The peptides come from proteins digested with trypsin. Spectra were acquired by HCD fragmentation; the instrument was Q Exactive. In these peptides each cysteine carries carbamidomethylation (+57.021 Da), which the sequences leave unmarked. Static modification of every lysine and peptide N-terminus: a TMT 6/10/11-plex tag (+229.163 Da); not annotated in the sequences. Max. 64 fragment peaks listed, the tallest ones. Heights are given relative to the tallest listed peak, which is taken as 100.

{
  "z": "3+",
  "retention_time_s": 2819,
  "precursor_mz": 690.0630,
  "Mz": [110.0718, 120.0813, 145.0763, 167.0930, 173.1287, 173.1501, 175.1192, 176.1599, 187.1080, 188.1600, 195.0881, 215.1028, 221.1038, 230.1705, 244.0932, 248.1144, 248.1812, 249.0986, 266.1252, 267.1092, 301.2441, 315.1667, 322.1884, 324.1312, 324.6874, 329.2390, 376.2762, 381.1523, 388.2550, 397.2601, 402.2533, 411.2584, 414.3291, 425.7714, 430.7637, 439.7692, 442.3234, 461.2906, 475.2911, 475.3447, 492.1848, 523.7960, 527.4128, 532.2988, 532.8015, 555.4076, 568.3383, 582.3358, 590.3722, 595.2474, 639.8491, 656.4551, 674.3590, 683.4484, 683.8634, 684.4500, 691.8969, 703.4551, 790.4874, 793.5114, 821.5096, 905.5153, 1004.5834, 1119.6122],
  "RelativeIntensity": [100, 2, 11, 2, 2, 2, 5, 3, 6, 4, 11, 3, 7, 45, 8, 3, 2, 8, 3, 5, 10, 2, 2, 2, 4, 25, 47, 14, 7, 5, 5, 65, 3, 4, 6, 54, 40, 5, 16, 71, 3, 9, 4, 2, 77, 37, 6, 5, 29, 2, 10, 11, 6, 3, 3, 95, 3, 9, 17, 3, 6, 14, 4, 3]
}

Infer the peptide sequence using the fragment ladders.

A precursor at m/z 690.0630 with charge 3+ means a neutral mass of 2067.167 Da.

y ions: C-terminus first, starting mass water plus a proton (19.018):
y1 376.2762: +357.2584 = K(+229.16)
y2 475.3447: +99.0685 = V
y3 590.3722: +115.0275 = D
y4 703.4551: +113.0829 = L/I
y5 790.4874: +87.0323 = S
y6 905.5153: +115.0279 = D
y7 1004.5834: +99.0681 = V
y8 1119.6122: +115.0288 = D
How far from the last y ion to MH+? 948.56 = unidentified residues

Start at 1.007 (a proton) and follow the b series from the N-terminus:
b1 329.2390: +328.2317 = V with the terminal +229.16
b2 442.3234: +113.0844 = L/I
b3 555.4076: +113.0842 = L/I
b4 684.4500: +129.0424 = E
b5 821.5096: +137.0596 = H

Across the two ladders, b 821.5096 to the complement of y 1119.6122: 128.06 = a gap that could be Q, or A + G

The steps fix VLLEH<gap 128.06>DVDSLDVK, where a mass stands for residues that they leave open. L is written for L/I.

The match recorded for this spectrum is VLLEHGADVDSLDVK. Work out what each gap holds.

- GA: calculated 128.059, observed 128.06
Peptide mass: 2067.162 Da (calculated).

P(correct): 99%
Peak annotations: immonium H (110.0718) | internal HG-CO (167.0930) | internal DV-CO (187.1080) | internal HG (195.0881) | internal DV (215.1028) | intact tag (230.1705) | internal GAD (244.0932) | internal EH-H2O (249.0986) | internal HGA (266.1252) | internal EH (267.1092) | a1 (301.2441) | internal EHG (324.1312) | b1 (329.2390) | y1 (376.2762) | internal HGAD (381.1523) | b5-H2O 2+ (402.2533) | b5 2+ (411.2584) | a2 (414.3291) | b6-H2O 2+ (430.7637) | b6 2+ (439.7692) | b2 (442.3234) | b7 2+ (475.2911) | y2 (475.3447) | b8-H2O 2+ (523.7960) | a3 (527.4128) | b8 2+ (532.8015) | b3 (555.4076) | b9 2+ (582.3358) | y3 (590.3722) | b10 2+ (639.8491) | a4 (656.4551) | b11-H2O 2+ (674.3590) | y11-H2O 2+ (683.8634) | b4 (684.4500) | y4 (703.4551) | y5 (790.4874) | a5 (793.5114) | b5 (821.5096) | y6 (905.5153) | y7 (1004.5834) | y8 (1119.6122)